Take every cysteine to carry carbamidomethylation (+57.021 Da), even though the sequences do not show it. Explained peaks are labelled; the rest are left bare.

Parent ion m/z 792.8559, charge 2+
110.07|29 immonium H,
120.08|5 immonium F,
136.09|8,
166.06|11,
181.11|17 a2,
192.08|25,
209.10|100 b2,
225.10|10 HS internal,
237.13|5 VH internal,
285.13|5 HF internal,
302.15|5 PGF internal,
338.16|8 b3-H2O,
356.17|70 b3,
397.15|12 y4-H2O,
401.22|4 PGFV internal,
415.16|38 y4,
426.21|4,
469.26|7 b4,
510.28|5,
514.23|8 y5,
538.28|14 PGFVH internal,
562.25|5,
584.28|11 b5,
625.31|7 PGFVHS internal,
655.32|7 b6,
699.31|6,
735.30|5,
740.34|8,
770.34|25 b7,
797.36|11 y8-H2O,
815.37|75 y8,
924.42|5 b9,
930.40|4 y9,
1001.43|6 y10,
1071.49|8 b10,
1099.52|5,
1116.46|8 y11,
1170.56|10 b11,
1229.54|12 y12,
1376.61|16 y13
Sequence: AHFLDADPGFVHSDG
P(correct): 99%
Modified residues: none | Error: -2.0 ppm | Backbone bonds with an ion: 9 of 14 | From protein: Platelet-activating factor acetylhydrolase IB subunit alpha1 (PAFAH1B3, Q15102) | Position in protein: 169-183 | Precursor neutral mass: 1583.697 Da | Residues whose order the peaks leave open: A1-H2, P8-G9, H12-G15

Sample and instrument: The biological source of the sample is Homo sapiens. The fragments were produced by HCD.